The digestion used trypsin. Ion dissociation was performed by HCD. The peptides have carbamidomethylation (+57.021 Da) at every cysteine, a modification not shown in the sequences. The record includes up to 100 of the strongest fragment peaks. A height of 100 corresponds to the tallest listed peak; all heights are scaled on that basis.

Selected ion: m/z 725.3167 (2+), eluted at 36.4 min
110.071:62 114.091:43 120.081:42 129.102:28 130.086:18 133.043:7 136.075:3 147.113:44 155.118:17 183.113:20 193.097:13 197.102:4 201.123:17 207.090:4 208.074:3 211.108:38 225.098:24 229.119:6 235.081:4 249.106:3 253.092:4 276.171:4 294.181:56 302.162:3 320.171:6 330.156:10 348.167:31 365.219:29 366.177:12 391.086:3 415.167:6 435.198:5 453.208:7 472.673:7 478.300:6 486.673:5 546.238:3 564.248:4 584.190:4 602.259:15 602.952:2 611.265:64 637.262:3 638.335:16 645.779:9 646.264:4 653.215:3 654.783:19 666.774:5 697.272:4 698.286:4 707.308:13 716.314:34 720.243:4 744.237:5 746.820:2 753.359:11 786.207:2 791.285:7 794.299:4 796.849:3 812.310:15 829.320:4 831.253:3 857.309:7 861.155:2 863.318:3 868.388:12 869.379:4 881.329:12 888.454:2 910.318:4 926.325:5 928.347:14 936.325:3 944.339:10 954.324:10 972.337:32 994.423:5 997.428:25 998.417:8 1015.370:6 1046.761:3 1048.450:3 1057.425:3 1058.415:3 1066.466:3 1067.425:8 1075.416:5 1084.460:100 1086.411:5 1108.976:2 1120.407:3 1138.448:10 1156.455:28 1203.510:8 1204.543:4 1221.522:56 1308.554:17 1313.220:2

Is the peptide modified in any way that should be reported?
Reportable modification: yes; acetylation on the N-terminus.

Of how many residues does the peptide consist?
It contains 12 residues.

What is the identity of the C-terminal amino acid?
Lysine, K.

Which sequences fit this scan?
(ac)-VSHSEDDCLAFK [99%]

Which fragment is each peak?
1084.460	y9
611.265	y10^2
110.071	imm. H
294.181	y2
1221.522	y10
147.113	y1
114.091	a1
120.081	imm. F
211.108	b2-18
716.314	p-18^2
972.337	b8
348.167	b3-18
365.219	y3
129.102	y1-18
1156.455	b10
997.428	y8
225.098	internal SH
654.783	y11^2
130.086	y1-17
1308.554	y11
201.123	a2
638.335	y5
602.259	y10-18^2
812.310	b7
366.177	b3
868.388	y7
753.359	y6
944.339	a8
1138.448	b10-18
954.324	b8-18
645.779	y11-18^2
1203.510	y10-18
1067.425	b9-18
453.208	b4
133.043	imm. C(cam)
229.119	b2
478.300	y4
486.673	b8^2
435.198	b4-18
697.272	b6
276.171	y2-18
564.248	b5-18
207.090	internal SH-18
794.299	b7-18
646.264	y11-17^2
197.102	internal SH-28
1066.466	y9-18

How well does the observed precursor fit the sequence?
Computed m/z 725.3194, giving -3.7 ppm error.

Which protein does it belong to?
Complement C3 (C3, P01024), residues 1451 to 1462.